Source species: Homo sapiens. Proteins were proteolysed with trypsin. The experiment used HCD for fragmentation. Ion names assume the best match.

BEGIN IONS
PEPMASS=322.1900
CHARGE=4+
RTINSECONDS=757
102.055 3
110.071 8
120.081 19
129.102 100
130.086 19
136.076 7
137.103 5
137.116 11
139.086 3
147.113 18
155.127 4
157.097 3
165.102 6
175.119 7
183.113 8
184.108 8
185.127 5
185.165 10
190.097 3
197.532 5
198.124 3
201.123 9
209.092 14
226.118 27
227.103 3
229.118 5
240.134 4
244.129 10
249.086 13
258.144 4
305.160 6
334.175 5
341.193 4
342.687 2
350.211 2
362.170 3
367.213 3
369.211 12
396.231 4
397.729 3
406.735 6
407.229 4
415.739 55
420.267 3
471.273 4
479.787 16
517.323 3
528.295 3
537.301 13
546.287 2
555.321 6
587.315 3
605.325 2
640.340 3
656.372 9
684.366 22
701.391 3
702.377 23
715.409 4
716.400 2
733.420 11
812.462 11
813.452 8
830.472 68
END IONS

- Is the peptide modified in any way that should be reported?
  No, nothing to report.

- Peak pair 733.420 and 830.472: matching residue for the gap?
  Subtraction gives 97.052, which matches the residue mass of proline (P) (97.053).

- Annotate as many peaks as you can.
  y1+ +K: 147.113
y6+: 733.420
y6++: 367.213
y7+ +P: 830.472
y7++: 415.739
y8++ +K: 479.787
y9++ +D: 537.301
y10+++ +L: 396.231
y1-H2O+: 129.102
y1-NH3+: 130.086
y2-H2O+: 258.144
y6-H2O+: 715.409
y6-NH3+: 716.400
y7-H2O+: 812.462
y7-NH3+: 813.452
y7-H2O++: 406.735
y7-NH3++: 407.229
y8-NH3++: 471.273
y9-H2O++: 528.295
a2+: 185.165
internal PSR: 341.193
internal PSRLT: 555.321
internal PSRLTE: 684.366
imm. E: 102.055

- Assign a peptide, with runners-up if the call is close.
  VLDKPSRLTEK, probability 90%

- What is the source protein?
  Periphilin-1 (PPHLN1, Q8NEY8), residues 217 to 227.

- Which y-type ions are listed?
  y1, y6, y7, y8, y9 and y10.

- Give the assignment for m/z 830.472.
  The signal at m/z 830.472 corresponds to y7+, namely the last 7 residues (PSRLTEK), charge 1+.

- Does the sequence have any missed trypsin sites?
  Yes: after R7 (1 in all).